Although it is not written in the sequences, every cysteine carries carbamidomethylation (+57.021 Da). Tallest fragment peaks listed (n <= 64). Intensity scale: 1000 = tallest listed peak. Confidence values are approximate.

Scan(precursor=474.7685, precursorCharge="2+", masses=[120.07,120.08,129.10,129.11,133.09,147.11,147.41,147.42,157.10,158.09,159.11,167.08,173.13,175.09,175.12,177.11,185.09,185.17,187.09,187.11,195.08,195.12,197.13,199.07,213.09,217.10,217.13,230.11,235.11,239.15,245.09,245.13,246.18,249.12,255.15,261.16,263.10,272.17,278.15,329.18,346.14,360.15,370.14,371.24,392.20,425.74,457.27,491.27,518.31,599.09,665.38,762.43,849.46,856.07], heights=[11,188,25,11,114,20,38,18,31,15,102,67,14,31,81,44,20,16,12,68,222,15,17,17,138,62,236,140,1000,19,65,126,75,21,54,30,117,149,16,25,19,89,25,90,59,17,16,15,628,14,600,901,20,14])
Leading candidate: VSPFFVPR (confidence 99%)
Modified residues: none | Molecular formula: C47H69N11O10 | Calculated mass: 947.5229 Da | Mass error: -0.5 ppm | Precursor neutral mass: 947.522 Da | Order not shown by the fragments: none
Fragment ions:
y1 175.12
y2 272.17
y3 371.24
y4 518.31
y5 665.38
y6 762.43
y7 849.46
b2 187.11
y1-NH3 158.09
y2-NH3 255.15
a2 159.11
SP-CO internal 157.10
SP-H2O internal 167.08
SP internal 185.09
VP internal 197.13
PF-CO internal 217.13
PF internal 245.13
PFF internal 392.20
PFFV internal 491.27
immonium F 120.08
immonium R 129.11

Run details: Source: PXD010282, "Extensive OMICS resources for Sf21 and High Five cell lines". Organisms in this study: Spodoptera frugiperda and Trichoplusia ni. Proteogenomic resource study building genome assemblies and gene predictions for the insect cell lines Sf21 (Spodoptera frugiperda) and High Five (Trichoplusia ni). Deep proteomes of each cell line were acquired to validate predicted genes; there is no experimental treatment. Experimental condition: strain: High Five; material: cells; extract: tryptic peptides, high pH reversed-phase prefractionated; method: MaxQuant Andromeda peak list, HCD FTMS. Digestion protease: trypsin. Fragment peaks have been charge-reduced to 1+ wherever their charge could be determined.